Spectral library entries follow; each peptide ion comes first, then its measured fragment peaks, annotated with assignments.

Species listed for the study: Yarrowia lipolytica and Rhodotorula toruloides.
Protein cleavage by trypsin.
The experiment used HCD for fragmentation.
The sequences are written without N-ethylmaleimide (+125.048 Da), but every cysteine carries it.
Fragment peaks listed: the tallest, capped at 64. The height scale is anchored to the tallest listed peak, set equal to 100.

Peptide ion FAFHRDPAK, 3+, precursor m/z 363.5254
110.071 | 4 (immonium H)
120.080 | 100 (immonium F)
120.089 | 1
129.102 | 10 (y1-H2O)
130.086 | 10 (y1-NH3)
141.102 | 3 (PA-CO internal)
147.112 | 15 (y1)
169.097 | 3 (PA internal)
178.318 | 2
187.108 | 2
191.118 | 21 (a2)
200.139 | 1 (y2-H2O)
218.150 | 7 (y2)
219.112 | 6 (b2)
272.135 | 2 (RD internal)
275.148 | 2
277.141 | 1
278.635 | 3
285.003 | 1
285.133 | 2 (FH internal)
289.147 | 2
290.826 | 1 (y7 3+)
294.169 | 1 (HR internal)
297.193 | 1 (y3-H2O)
298.150 | 1
311.945 | 1
314.153 | 4
315.202 | 28 (y3)
327.160 | 2
348.682 | 3
353.194 | 2 (y6-H2O 2+)
353.684 | 1 (y6-NH3 2+)
356.171 | 2 (AFH internal)
371.686 | 1
384.202 | 2
387.688 | 4 (b6 2+)
392.168 | 1
398.199 | 2
407.202 | 1
409.194 | 7 (HRD internal)
426.220 | 2
435.733 | 12 (y7 2+)
436.214 | 2 (b7 2+)
441.236 | 1 (FHR internal)
471.251 | 14 (y8 2+)
484.276 | 3
512.272 | 2 (AFHR internal)
539.232 | 1
549.289 | 2
555.313 | 3
556.262 | 20 (FHRD internal)
577.284 | 4
586.331 | 5 (y5)
595.293 | 2
610.275 | 2
627.299 | 22
696.357 | 4
723.388 | 7 (y6)
724.352 | 5
742.360 | 1
767.393 | 5
774.359 | 1
795.388 | 4
813.400 | 2
Certainty: 99%

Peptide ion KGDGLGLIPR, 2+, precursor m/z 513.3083
110.071 | 4
120.080 | 22
128.323 | 2
129.102 | 39
136.075 | 18
159.091 | 3
162.091 | 3
168.113 | 2 (b2-H2O)
175.119 | 6 (y1)
178.326 | 2
185.164 | 4
186.123 | 6 (b2)
207.113 | 26
217.098 | 2
223.107 | 3
235.108 | 31
239.173 | 2
251.101 | 4
255.145 | 15 (y2-NH3)
272.171 | 19 (y2)
279.098 | 8
283.139 | 2 (b3-H2O)
284.126 | 3 (b3-NH3)
301.151 | 15 (b3)
315.166 | 3
332.124 | 2
341.144 | 3 (b4-NH3)
366.130 | 17
367.234 | 3
380.160 | 11
385.256 | 10 (y3)
396.171 | 3
414.180 | 6
426.232 | 2
442.174 | 5
443.262 | 6 (a5)
471.257 | 10 (b5)
474.242 | 2
495.184 | 2
495.790 | 3
496.280 | 3
498.340 | 5 (y4)
504.304 | 19 (precursor-H2O 2+)
504.796 | 57 (precursor-NH3 2+)
555.362 | 41 (y5)
591.898 | 3
612.916 | 2
613.364 | 2 (a7)
624.334 | 3 (b7-NH3)
641.357 | 5 (b7)
661.260 | 2
668.445 | 8 (y6)
706.287 | 2
706.670 | 2
725.466 | 38 (y7)
735.247 | 2
737.423 | 3 (b8-NH3)
754.445 | 15 (b8)
760.435 | 4
840.494 | 25 (y8)
879.498 | 2 (y9-H2O)
897.308 | 3
897.513 | 100 (y9)
907.501 | 4
Certainty: 99%

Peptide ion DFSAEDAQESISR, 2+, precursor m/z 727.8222
114.938 | 2
120.080 | 8 (immonium F)
131.081 | 9 (SA-CO internal)
132.502 | 3
159.076 | 10 (SA internal)
173.092 | 2 (AE-CO internal)
175.086 | 3
175.118 | 6 (y1)
178.324 | 3
201.086 | 4 (AE internal)
217.097 | 5
235.107 | 100 (a2)
235.135 | 3
262.150 | 24 (y2)
263.102 | 41 (b2)
270.108 | 2 (SAE-H2O internal)
288.120 | 8 (SAE internal)
316.122 | 5
322.138 | 3 (a3)
332.124 | 42 (b3-H2O)
350.088 | 2
350.134 | 24 (b3)
375.169 | 2
375.235 | 9 (y3)
385.141 | 4
387.149 | 2 (AEDA internal)
403.157 | 26 (b4-H2O)
421.170 | 4 (b4)
462.267 | 33 (y4)
474.188 | 3
517.742 | 4 (y9 2+)
531.584 | 2
532.203 | 3 (b5-H2O)
550.212 | 6 (b5)
553.261 | 2 (y10 2+)
573.300 | 2 (y5-H2O)
587.768 | 4 (y11-H2O 2+)
591.308 | 34 (y5)
596.773 | 5 (y11 2+)
602.234 | 3
647.235 | 2 (b6-H2O)
665.243 | 3 (b6)
678.293 | 2
701.362 | 2 (y6-H2O)
702.343 | 5 (y6-NH3)
718.268 | 3 (b7-H2O)
718.817 | 5 (precursor-H2O 2+)
719.366 | 35 (y6)
736.273 | 4 (b7)
790.404 | 51 (y7)
846.325 | 2 (b8-H2O)
887.417 | 2 (y8-H2O)
888.404 | 5 (y8-NH3)
905.429 | 95 (y8)
993.378 | 2 (b9)
1016.461 | 10 (y9-H2O)
1034.471 | 99 (y9)
1087.501 | 3 (y10-H2O)
1088.485 | 3 (y10-NH3)
1105.508 | 58 (y10)
1174.530 | 6 (y11-H2O)
1175.508 | 3
1192.229 | 2
1192.538 | 77 (y11)
Certainty: 99%

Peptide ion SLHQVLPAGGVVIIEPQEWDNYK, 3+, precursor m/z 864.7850
147.111 | 4 (y1)
178.318 | 9
185.164 | 4 (VL-CO internal)
199.180 | 7 (II-CO internal)
213.159 | 5 (VL internal)
226.117 | 6 (PQ internal)
227.174 | 5 (II internal)
251.148 | 5 (LH internal)
270.178 | 6
310.176 | 6 (y2)
338.182 | 3 (b3)
355.160 | 7 (EPQ internal)
382.207 | 5 (PAGGV internal)
398.219 | 8
424.220 | 8 (y3)
466.241 | 5 (b4)
473.760 | 3
480.766 | 20 (b10 2+)
516.304 | 12
523.292 | 6
530.300 | 47 (b11 2+)
539.244 | 9 (y4)
539.330 | 3
540.242 | 30 (y8 2+)
565.307 | 15 (b5)
565.836 | 6
579.834 | 44 (b12 2+)
586.838 | 4
594.362 | 6
636.377 | 14 (b13 2+)
656.263 | 4 (PQEWD internal)
678.392 | 29 (b6)
692.917 | 4 (b14 2+)
693.421 | 4 (b14 2+ 13C)
725.324 | 12 (y5)
739.911 | 3
757.440 | 4 (b15 2+)
808.446 | 4
846.476 | 3 (b8)
854.369 | 8 (y6)
903.503 | 4 (b9)
960.524 | 32 (b10)
965.394 | 3 (y7-NH3)
973.473 | 4
982.426 | 4 (y7)
1059.592 | 43 (b11)
1062.460 | 8 (y8-NH3)
1079.478 | 100 (y8)
1079.751 | 3
1101.541 | 5
1158.663 | 33 (b12)
1190.514 | 14 (y9-H2O)
1208.519 | 32 (y9)
1271.743 | 13 (b13)
1321.604 | 36 (y10)
1328.665 | 5
1331.762 | 10
1384.812 | 4
1385.841 | 3
1434.687 | 16 (y11)
1478.816 | 4
1513.867 | 5 (b15)
1514.872 | 5 (b15 13C)
1533.764 | 6 (y12)
Certainty: 99%

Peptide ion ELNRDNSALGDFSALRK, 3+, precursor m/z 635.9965
110.071 | 9
120.081 | 25 (immonium F)
129.102 | 7 (y1-H2O)
147.113 | 10 (y1)
175.120 | 7
178.318 | 27
178.333 | 7
187.143 | 6
195.593 | 6
213.636 | 6
215.139 | 7 (a2)
243.132 | 9 (b2)
254.401 | 7
260.197 | 8
284.791 | 7
361.221 | 9 (y6 2+)
376.187 | 8
397.186 | 13
406.189 | 12 (b7-H2O 2+)
441.709 | 11 (b8-H2O 2+)
442.201 | 7 (b8-NH3 2+)
447.249 | 10 (y8 2+)
450.711 | 11 (b8 2+)
487.339 | 13 (y4)
503.797 | 8 (y9 2+)
540.052 | 7
574.369 | 41 (y5)
629.993 | 24 (precursor-H2O 3+)
721.441 | 30 (y6)
829.384 | 11 (b7)
832.430 | 11 (y15 2+)
836.462 | 23 (y7)
866.372 | 10
882.416 | 13 (b8-H2O)
893.490 | 100 (y8)
900.421 | 80 (b8)
1006.565 | 25 (y9)
1013.511 | 16 (b9)
1185.543 | 17 (b11)
Certainty: 99%